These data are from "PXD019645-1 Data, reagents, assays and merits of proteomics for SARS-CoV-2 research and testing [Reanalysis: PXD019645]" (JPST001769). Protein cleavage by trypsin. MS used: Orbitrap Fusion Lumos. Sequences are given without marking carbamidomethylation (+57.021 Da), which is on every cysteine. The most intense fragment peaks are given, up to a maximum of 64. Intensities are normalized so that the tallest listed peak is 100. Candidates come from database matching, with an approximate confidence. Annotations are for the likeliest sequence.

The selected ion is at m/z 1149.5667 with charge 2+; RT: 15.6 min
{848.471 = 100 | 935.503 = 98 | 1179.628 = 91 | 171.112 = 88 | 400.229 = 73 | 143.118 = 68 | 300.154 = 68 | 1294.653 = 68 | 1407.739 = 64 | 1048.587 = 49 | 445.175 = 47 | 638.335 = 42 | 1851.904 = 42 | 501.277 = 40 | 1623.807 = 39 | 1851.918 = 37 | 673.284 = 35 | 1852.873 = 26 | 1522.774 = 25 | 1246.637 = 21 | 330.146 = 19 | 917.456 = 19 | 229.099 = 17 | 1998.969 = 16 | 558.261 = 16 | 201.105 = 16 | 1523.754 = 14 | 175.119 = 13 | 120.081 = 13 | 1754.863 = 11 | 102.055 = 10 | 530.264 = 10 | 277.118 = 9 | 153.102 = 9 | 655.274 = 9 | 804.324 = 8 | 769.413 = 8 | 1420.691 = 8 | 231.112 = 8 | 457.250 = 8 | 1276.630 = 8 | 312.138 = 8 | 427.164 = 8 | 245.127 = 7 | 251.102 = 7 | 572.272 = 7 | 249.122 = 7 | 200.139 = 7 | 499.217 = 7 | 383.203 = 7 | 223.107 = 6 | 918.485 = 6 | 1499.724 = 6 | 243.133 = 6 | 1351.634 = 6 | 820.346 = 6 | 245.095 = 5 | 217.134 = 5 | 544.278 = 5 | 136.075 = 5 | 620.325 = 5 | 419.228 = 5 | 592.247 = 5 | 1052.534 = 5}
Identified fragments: 175.119 y1 +R, 400.229 y3 +PQ, 501.277 y4 +T, 638.335 y5 +H, 848.471 y7 +PI, 935.503 y8 +S, 1048.587 y9 +L, 1179.628 y10 +M, 1294.653 y11 +D, 1407.739 y12 +L, 1522.774 y13 +D, 1623.807 y14 +T, 1754.863 y15 +M, 1851.904 y16 +P, 1998.969 y17 +F, 171.112 b2 +GL, 300.154 b3 +E, 544.278 b5 +FP, 383.203 y3-NH3, 620.325 y5-H2O, 918.485 y8-NH3, 917.456 y16-H2O++, 153.102 b2-H2O, 143.118 a2, 201.105 int PM-CO, 217.134 int FP-CO, 229.099 int PM, 243.133 int LE, 245.127 int FP, 249.122 int EF-CO, 277.118 int EF, 312.138 int PMT-H2O, 330.146 int PMT, 445.175 int PMTD, 558.261 int PMTDL, 673.284 int PMTDLD, 102.055 E immonium, 120.081 F immonium
ID: GLEFPMTDLDMLSPIHTPQR
Confidence in the match: confident, 99%
Modifications: none; Elemental formula: C101H160N26O31S2; Observed mass: 2297.119 Da; Residues the ladder does not order: G1-L2, P14-I15, P18-Q19